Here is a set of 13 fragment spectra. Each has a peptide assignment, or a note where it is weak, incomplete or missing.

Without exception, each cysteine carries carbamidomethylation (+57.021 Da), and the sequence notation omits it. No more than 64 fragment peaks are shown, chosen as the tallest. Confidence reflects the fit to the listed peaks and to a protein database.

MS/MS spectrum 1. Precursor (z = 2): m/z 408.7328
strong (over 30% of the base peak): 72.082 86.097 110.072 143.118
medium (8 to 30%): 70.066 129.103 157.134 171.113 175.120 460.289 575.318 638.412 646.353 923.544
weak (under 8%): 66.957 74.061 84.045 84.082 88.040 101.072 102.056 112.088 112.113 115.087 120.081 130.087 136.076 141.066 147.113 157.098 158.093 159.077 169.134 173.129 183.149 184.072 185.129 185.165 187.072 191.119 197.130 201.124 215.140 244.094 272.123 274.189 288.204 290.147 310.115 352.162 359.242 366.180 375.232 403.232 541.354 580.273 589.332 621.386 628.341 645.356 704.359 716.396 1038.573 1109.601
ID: GLADTALR
Match confidence: 0.95
Explained intensity: 50%; Protein's organism: Streptomyces rimosus; Measured neutral mass: 815.451 Da
Fragment matches:
immonium L/I 86.097
a2 143.118
y1 175.120
y6 646.353
b2 171.113
y4 460.289
internal-LA-28 157.134
y5 575.318
immonium R-17 112.088
internal-LA 185.129
immonium T 74.061
y1-17 158.093
internal-AD-28 159.077
internal-AD 187.072
immonium D 88.040
y3 359.242
y2 288.204
y6-18 628.341

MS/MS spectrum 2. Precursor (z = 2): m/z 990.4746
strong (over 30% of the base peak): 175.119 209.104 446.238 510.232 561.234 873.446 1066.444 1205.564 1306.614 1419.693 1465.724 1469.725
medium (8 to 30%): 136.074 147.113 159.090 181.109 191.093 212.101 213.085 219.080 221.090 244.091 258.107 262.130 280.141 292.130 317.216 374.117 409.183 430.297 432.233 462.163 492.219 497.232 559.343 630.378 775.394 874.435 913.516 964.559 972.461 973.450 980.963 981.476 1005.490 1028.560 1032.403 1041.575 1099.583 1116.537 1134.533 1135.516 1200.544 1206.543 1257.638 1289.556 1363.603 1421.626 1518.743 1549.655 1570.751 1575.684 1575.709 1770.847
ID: unassigned
Measured neutral mass: 1978.935 Da

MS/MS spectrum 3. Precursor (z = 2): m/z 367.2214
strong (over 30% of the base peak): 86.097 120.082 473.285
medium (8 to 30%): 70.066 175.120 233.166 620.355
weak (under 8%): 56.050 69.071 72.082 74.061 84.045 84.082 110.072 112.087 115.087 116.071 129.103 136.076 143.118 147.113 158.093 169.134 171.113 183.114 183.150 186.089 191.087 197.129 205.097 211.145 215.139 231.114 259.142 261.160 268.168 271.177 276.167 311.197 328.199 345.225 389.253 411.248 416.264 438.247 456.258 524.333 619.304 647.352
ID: LFGAGLR
Match confidence: 0.85
Explained intensity: 77%; Protein's organism: Streptomyces rimosus; Measured neutral mass: 732.428 Da
Fragment matches:
immonium L/I 86.097
y5 473.285
immonium F 120.082
a2 233.166
y6 620.355
y1 175.120
y1-17 158.093
y2-17 271.177
y4 416.264
y3 345.225
y3-17 328.199
y5-17 456.258
b2 261.160
internal-GL 171.113
immonium R-17 112.087
internal-GAG 186.089
internal-GL-28 143.118
internal-FG 205.097

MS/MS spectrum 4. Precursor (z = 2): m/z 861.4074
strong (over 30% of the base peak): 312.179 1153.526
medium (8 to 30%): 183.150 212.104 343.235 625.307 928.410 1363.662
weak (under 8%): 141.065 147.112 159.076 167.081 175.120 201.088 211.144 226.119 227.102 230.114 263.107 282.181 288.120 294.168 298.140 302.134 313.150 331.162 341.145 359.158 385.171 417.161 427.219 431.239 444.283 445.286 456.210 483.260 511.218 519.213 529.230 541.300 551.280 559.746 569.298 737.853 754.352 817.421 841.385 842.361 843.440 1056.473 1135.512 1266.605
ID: unassigned
Measured neutral mass: 1720.800 Da

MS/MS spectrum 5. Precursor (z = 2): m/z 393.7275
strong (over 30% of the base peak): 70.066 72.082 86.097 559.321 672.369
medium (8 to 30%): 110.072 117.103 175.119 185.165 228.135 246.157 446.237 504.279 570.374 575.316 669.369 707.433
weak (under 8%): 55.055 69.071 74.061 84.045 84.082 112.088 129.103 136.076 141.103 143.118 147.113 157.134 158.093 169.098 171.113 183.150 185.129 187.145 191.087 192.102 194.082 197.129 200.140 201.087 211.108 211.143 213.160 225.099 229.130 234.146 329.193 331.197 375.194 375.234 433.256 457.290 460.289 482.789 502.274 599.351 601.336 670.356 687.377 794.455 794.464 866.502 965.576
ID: VQLAEAR
Match confidence: 0.95
Explained intensity: 52%; Protein's organism: Streptomyces rimosus; Measured neutral mass: 785.440 Da
Fragment matches:
immonium V 72.082
immonium L/I 86.097
y5 559.321
y2 246.157
b2 228.135
y4 446.237
y1 175.119
y6-18 669.369
b2-17 211.108
y6-17 670.356
y2-17 229.130
y6 687.377
internal-LA 185.129
y1-17 158.093
immonium E-18 84.045
internal-LA-28 157.134
immonium R-17 112.088
internal-AE 201.087
a2 200.140

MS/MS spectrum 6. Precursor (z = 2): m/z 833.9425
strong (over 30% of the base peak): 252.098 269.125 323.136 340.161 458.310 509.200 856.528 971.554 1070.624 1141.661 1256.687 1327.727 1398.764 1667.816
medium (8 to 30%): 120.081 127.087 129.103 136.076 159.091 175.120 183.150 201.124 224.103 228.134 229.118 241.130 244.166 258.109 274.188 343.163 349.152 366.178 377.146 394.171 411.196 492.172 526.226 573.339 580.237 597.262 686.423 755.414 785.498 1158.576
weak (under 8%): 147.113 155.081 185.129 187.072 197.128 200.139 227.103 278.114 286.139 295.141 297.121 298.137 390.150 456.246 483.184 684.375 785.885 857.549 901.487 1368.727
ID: not identified
Measured neutral mass: 1665.870 Da

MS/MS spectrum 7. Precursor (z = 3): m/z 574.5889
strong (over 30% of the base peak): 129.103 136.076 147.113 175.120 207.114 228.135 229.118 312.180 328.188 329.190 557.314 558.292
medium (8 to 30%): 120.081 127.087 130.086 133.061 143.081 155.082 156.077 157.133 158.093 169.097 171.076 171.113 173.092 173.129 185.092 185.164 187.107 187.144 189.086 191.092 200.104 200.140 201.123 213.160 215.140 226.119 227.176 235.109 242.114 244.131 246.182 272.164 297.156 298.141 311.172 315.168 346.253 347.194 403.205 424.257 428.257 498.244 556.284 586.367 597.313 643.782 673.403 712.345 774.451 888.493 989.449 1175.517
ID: no reliable match
Measured neutral mass: 1720.745 Da

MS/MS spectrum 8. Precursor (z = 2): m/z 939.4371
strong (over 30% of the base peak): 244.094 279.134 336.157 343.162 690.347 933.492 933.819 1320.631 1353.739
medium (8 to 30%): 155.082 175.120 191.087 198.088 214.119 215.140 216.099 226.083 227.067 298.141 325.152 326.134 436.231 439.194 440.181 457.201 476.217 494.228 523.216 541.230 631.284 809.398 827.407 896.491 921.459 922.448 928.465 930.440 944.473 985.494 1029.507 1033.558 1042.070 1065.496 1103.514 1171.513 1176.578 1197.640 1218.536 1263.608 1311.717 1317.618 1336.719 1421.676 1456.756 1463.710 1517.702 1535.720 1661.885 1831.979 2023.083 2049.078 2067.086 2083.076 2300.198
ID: no peptide assigned
Measured neutral mass: 1876.860 Da

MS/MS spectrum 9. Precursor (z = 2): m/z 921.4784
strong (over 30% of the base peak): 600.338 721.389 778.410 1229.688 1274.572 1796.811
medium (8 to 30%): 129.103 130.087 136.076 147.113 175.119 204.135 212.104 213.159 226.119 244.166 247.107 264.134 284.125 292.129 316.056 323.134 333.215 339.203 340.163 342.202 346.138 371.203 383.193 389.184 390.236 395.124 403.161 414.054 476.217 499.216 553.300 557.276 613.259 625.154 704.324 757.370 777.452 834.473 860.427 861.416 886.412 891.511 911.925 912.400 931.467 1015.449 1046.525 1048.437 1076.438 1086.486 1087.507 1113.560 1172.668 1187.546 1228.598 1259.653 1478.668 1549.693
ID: TTSPADPREGAGTGGRALK
Match confidence: 0.15
Other possibilities: AGLPTFVCRVKDHADR [0.15]
The evidence is split between these peptides.
Measured neutral mass: 1840.942 Da
Fragment matches under the best match:
y1-18 129.103
y1 147.113
y12 1172.668
y1-17 130.087

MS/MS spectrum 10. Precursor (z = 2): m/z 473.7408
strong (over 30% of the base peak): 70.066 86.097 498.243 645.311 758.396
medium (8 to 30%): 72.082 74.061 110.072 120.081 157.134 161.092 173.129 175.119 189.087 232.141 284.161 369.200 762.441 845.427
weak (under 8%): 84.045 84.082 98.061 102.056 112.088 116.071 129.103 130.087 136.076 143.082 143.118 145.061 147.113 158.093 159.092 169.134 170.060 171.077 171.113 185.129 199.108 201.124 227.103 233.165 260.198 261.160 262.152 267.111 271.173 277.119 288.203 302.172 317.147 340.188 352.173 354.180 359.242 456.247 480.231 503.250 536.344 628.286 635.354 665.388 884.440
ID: TGDWAGALR
Match confidence: 0.50
Measured neutral mass: 945.467 Da
Fragment matches:
immonium L/I 86.097
y1 175.119
a1 74.061
y8 845.427
y1-17 158.093
immonium R-17 112.088
immonium W 159.092
y3 359.242
y2 288.203
y2-17 271.173

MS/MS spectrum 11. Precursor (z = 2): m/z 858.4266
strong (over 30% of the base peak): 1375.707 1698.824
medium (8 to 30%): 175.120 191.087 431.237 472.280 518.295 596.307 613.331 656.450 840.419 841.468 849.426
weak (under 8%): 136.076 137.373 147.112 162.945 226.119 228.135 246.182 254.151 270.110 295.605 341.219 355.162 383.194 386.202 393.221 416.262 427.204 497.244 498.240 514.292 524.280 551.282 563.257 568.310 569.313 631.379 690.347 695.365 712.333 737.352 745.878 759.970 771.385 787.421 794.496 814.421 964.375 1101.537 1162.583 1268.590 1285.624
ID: QPDGTVATFRPDANAR
Match confidence: 0.65
Measured neutral mass: 1714.839 Da
Fragment matches:
y13 1375.707
parent-18^2 849.426
y4 431.237
y1 175.120
y14^2 745.878
b12 1285.624
y14-17^2 737.352
y9^2 524.280
y10-17^2 551.282
y10-17 1101.537
b2 226.119
b15^2 771.385
internal-PDG 270.110
b12-17 1268.590

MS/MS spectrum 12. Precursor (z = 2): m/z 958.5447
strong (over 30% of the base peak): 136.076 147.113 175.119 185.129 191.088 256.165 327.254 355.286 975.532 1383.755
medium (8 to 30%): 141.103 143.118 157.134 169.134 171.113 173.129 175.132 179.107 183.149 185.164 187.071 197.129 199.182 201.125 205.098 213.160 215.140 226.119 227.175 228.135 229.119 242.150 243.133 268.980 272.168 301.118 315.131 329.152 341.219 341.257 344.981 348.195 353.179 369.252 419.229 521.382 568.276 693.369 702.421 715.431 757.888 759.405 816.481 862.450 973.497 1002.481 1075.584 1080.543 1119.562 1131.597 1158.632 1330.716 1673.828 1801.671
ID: no reliable match
Measured neutral mass: 1915.075 Da

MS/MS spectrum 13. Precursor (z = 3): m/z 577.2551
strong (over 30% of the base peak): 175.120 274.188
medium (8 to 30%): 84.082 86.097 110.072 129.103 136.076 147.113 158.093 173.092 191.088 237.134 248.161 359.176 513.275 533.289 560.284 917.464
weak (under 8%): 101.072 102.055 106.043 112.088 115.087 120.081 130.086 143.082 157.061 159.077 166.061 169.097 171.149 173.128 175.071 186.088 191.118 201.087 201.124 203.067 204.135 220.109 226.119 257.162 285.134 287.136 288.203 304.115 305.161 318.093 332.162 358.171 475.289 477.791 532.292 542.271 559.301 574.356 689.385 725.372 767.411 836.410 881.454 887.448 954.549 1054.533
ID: none found
Measured neutral mass: 1728.743 Da

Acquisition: Source species: Streptomyces rimosus subsp. rimosus. Protease: trypsin. Mass spectrometer used: Q Exactive HF. Charge deconvolution was applied to those fragments whose charge was readable.